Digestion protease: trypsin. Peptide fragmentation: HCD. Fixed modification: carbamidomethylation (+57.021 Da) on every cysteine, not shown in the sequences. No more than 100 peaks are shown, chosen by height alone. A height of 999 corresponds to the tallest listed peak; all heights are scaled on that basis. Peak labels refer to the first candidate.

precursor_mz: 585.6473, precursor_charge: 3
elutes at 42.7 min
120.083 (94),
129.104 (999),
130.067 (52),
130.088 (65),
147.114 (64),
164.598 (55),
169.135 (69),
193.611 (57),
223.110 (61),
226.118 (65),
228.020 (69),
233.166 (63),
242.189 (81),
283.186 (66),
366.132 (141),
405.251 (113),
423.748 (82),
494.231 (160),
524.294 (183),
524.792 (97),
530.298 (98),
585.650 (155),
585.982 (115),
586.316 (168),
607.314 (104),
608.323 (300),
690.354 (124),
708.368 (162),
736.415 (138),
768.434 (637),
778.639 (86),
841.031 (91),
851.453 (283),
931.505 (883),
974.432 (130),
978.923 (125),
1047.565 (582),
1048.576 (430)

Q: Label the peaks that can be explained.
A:
147.114	y1
608.323	y4
736.415	y5
851.453	y6
1047.565	y8
524.294	y8²⁺
494.231	b4
607.314	b5
708.368	b6
129.104	y1-H2O
130.088	y1-NH3
690.354	b6-H2O
585.650	precursor³⁺
366.132	SYD internal
120.083	immonium F
524.792	y8²⁺ iso1
585.982	precursor³⁺ iso1
586.316	precursor³⁺ iso2
1048.576	y8 iso1

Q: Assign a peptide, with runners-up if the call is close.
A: KSYDLTPVDKFWQK
Confidence: secure, 99%

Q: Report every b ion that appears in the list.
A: b4, b5 and b6.

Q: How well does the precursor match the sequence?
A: The calculated value is m/z 585.6419, and the resulting error is +9.2 ppm.